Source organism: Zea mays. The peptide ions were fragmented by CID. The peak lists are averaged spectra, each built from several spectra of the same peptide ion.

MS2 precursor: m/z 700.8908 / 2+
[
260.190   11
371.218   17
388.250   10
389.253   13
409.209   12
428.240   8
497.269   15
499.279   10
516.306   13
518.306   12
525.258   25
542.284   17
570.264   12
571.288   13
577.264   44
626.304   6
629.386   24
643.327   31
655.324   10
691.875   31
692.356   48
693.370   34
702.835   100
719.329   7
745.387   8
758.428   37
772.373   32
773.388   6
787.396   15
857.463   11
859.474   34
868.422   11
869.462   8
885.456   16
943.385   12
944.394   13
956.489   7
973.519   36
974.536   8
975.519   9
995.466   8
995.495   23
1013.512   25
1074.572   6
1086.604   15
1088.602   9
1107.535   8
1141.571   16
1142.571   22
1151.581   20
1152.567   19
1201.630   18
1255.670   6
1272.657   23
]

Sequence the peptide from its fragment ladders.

Neutral mass 1399.767 Da (precursor m/z 700.8908, 2+).

For the y series, read from the C-terminus and start from water plus a proton (19.018):
y2 260.190: +241.172 = a gap (could be K + L/I, in either order)
y3 388.250: +128.060 = Q
y4 516.306: +128.056 = Q
y5 629.386: +113.080 = L/I
y6 758.428: +129.042 = E
y7 859.474: +101.046 = T
y8 973.519: +114.045 = N
y9 1086.604: +113.085 = L/I
y10 1201.630: +115.026 = D
y11 1272.657: +71.027 = A
Subtracting the last y ion from MH+: 128.12 = K

b ions: N-terminus first, starting mass one proton (1.007):
b? 428.240: +427.233 = unidentified residues
b? 542.284: +114.044 = N
b? 643.327: +101.043 = T
b? 772.373: +129.046 = E
b? 885.456: +113.083 = L/I
b? 1013.512: +128.056 = Q
b? 1141.571: +128.059 = Q
Step from the final b ion to the whole peptide (MH+ - H2O): 241.19 = a gap (could be K + L/I, in either order)

Combined: KADLNTELQQ[241.172]. These steps give only the mass of each gap. Mass does not tell L from I, so L stands for either.

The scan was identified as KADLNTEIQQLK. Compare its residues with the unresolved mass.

The gap of 241.172 is LK, calculated 241.179.
The whole peptide comes to 1399.767 Da, against 1399.767 measured.

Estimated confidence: very strong, 99%
Fragment annotation: 260.19 [y2], 371.22 [y3-NH3], 388.25 [y3], 428.24 [b4], 499.28 [y4-NH3], 516.31 [y4], 525.26 [b5-NH3], 542.28 [b5], 571.29 [b10++], 626.30 [b6-NH3], 629.39 [y5], 643.33 [b6], 691.88 [p-H2O++], 758.43 [y6], 772.37 [b7], 773.39 [b7 iso1], 857.46 [a8], 859.47 [y7], 868.42 [b8-NH3], 885.46 [b8], 956.49 [y8-NH3], 973.52 [y8], 974.54 [y8 iso1], 995.50 [b9-H2O], 1013.51 [b9], 1086.60 [y9], 1141.57 [b10], 1142.57 [b10 iso1], 1201.63 [y10], 1272.66 [y11]